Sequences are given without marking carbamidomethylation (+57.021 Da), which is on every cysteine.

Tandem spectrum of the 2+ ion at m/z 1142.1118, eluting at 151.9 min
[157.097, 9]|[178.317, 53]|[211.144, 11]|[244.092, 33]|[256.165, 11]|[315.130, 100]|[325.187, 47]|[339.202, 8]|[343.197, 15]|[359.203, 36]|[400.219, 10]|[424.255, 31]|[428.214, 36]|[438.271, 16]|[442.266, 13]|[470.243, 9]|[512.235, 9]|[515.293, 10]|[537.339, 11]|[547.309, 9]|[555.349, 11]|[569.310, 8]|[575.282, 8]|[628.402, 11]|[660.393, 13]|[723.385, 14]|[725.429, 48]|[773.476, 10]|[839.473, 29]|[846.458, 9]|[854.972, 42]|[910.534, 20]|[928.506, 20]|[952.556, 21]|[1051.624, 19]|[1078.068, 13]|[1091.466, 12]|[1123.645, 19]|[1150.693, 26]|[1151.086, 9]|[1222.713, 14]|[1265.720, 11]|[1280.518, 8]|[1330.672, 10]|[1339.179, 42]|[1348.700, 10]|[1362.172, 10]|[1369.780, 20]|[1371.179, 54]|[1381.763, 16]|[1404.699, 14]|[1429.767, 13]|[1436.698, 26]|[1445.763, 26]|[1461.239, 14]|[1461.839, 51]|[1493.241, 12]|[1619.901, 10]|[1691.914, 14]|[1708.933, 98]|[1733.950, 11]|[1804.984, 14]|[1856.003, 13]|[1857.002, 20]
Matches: {"DQALFPNQFVNVHLLADTLK": "99%"}
PTMs: none; Monoisotopic mass: 2282.2059 Da; Precursor mass error: +1.4 ppm; Share of listed intensity explained: 37%; Precursor neutral mass: 2282.209 Da
Assignments: 244.092 b2 | 315.130 b3 | 400.219 a4 | 428.214 b4 | 547.309 y5 | 575.282 b5 | 660.393 y6 | 773.476 y7 | 846.458 y15-NH3^2 | 854.972 y15^2 | 910.534 y8 | 928.506 y16^2 | 1123.645 y10 | 1222.713 y11 | 1369.780 y12 | 1691.914 y15-NH3 | 1708.933 y15 | 1856.003 y16 | 1857.002 y16 iso1

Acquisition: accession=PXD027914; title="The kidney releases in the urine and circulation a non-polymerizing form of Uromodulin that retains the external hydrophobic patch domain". Proteins were subjected to digestion with trypsin. Fragment ions were generated by HCD.